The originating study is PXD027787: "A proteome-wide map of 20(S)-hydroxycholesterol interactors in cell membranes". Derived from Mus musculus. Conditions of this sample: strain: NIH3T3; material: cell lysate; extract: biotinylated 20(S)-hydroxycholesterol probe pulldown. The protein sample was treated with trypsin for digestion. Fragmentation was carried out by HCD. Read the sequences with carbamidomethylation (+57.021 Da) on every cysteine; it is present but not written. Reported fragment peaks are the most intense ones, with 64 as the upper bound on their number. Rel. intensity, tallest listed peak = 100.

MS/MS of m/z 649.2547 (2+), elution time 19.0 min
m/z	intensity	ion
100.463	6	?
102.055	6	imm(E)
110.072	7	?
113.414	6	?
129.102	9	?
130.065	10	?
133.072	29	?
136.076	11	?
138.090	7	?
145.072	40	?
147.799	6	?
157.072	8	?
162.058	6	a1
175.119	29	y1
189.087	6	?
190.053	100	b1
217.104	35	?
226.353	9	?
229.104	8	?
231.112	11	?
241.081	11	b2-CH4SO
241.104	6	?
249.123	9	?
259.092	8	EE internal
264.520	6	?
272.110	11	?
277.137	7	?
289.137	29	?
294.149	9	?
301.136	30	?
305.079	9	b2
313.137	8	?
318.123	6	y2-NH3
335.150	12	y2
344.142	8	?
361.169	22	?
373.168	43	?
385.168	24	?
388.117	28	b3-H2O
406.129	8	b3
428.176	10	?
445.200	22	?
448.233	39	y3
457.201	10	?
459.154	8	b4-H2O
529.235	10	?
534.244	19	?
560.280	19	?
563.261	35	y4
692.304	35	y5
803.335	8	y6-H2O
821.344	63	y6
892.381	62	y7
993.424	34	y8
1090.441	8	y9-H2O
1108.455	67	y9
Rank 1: [+42.0106]-M[+15.9949]DTAEEDICR [very high]
PTMs: acetylation on the N-terminus and oxidation on M1
Chemical formula: C49H80N14O23S2
Theoretical neutral mass: 1296.4962 Da
Error: -1.1 ppm
Share of listed intensity explained: 53%
Cleavages seen: 9 of 9
Source protein: E3 ubiquitin-protein ligase MARCHF6 (Marchf6, Q6ZQ89)
Location: 1-10
Stretches of unproven order: none